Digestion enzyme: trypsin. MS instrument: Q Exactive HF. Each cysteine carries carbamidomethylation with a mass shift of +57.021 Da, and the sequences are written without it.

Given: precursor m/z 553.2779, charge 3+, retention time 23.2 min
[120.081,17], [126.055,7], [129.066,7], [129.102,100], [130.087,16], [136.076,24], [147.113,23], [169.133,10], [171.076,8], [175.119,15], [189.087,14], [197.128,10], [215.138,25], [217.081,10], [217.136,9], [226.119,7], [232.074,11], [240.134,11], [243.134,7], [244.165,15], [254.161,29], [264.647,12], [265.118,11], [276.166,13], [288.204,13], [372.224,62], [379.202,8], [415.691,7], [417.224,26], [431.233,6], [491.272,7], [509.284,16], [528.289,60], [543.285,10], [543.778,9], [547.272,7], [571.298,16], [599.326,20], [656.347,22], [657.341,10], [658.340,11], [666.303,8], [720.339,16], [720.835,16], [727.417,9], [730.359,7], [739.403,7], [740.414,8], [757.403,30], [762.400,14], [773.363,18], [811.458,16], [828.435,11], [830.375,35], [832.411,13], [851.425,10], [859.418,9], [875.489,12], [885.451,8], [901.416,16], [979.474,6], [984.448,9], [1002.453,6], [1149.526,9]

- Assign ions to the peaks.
  * 147.113 = y1 +K
* 372.224 = y4 +PGA
* 509.284 = y5 +H
* 656.347 = y6 +F
* 757.403 = y7 +T
* 379.202 = y7^2
* 828.435 = y8 +A
* 885.451 = y9 +G
* 254.161 = b2 +RP
* 417.224 = b3 +Y
* 571.298 = b5 +PG
* 658.340 = b6 +S
* 773.363 = b7 +D
* 830.375 = b8 +G
* 415.691 = b8^2
* 901.416 = b9 +A
* 1002.453 = b10 +T
* 1149.526 = b11 +F
* 720.835 = b14^2 +HPG
* 129.102 = y1-18
* 130.087 = y1-17
* 984.448 = b10-18
* 547.272 = prec-18^3
* 129.066 = int GA
* 226.119 = int PGA
* 120.081 = immonium F
* 136.076 = immonium Y

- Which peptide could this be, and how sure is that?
  RPYPGSDGATFHPGAK
Estimated confidence: 0.90

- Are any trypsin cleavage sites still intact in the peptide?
  None were missed.

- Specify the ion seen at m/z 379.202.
  m/z 379.202 is identified as y7^2, representing the last 7 residues (TFHPGAK), charge 2+.

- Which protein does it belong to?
  Methyltransferase domain-containing protein (A0A7M7QCV2), residues 870 to 885.

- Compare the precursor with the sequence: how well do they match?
  The m/z should be 553.2742 in theory, so the error is +6.6 ppm.